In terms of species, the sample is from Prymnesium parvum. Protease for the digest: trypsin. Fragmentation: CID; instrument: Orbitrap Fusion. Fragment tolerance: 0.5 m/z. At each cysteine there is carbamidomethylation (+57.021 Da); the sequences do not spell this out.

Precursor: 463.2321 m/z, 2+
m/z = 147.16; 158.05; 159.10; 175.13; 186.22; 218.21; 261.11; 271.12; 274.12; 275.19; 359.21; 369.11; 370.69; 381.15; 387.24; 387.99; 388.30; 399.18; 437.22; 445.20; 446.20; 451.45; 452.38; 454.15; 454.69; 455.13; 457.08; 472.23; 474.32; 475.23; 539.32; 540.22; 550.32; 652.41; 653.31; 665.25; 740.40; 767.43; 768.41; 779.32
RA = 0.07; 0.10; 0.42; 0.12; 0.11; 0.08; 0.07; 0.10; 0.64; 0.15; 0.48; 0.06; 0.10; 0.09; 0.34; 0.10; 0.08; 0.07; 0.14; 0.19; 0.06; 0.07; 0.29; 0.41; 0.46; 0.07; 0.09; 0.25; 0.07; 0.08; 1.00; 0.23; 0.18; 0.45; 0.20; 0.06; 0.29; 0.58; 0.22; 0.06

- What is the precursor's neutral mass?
  Evaluating 2 × (m/z − 1.00728) gives 924.450 Da.

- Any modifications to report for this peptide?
  None to report.

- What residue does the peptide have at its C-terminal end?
  Lysine, symbol K.

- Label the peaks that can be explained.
  y1 147.16
b2 159.10
y2 218.21
b3 274.12
b4-H2O 369.11
y3 381.15
b4 387.24
y4 452.38
p-H2O 2+ 454.69
b5 474.32
y5 539.32
y5 M+1 540.22
y6 652.41
y6 M+1 653.31
y7 767.43
y7 M+1 768.41
b8 779.32

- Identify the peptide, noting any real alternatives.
  - TGDLSAYAK (almost certain, 99%)

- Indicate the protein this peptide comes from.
  PH domain-containing protein (AB1Y20_012055, A0AB34IN20), residues 581 to 589.